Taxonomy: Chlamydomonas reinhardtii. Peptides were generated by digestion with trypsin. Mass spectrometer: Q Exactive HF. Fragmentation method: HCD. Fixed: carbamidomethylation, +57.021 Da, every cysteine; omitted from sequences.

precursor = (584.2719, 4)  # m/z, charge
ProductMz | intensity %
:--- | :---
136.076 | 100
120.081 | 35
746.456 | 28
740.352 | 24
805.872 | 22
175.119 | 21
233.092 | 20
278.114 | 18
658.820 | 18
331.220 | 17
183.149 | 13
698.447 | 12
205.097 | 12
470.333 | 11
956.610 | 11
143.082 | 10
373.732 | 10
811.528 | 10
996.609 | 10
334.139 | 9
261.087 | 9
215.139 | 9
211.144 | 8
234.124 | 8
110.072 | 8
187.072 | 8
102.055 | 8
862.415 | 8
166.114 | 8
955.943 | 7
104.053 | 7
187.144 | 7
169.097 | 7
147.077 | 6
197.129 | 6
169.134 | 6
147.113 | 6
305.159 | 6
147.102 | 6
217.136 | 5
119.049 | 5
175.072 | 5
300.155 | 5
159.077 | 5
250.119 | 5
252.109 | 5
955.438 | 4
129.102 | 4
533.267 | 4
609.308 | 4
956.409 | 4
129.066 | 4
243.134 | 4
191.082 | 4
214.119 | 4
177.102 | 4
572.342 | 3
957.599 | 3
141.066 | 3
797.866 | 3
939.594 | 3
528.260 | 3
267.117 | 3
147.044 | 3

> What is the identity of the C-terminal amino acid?
R = arginine.

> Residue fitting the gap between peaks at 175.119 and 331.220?
Here the gap is 156.101, a match for arginine (R) with its residue mass of 156.101.

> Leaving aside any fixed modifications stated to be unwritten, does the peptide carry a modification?
No, nothing to report.

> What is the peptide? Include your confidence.
YNFGEIMYGGHIVEDYDRR
Match probability: 99%
Lower-ranked matches: n/a

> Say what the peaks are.
175.119 = y1+, 331.220 = y2+, 166.114 = y2++, 609.308 = y4+, 305.159 = y4++, 533.267 = y8++, 658.820 = y11++, 740.352 = y12++, 862.415 = y14++, 955.438 = y16++, 278.114 = b2+, 805.872 = b14++, 261.087 = b2-NH3+, 250.119 = a2+, 159.077 = int. GE-CO, 177.102 = int. FG-CO, 187.072 = int. GE, 205.097 = int. FG, 215.139 = int. EI-CO, 243.134 = int. EI, 252.109 = int. GGH, 300.155 = int. GEI, 334.139 = int. FGE, 102.055 = imm(E), 104.053 = imm(M), 110.072 = imm(H), 120.081 = imm(F), 136.076 = imm(Y), 955.943 = y16++ isotope

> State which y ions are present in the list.
y1, y2, y4, y8, y11, y12, y14 and y16.

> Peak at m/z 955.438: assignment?
Peak m/z 955.438 -> y16++: the last 16 residues (GEIMYGGHIVEDYDRR), charge 2+.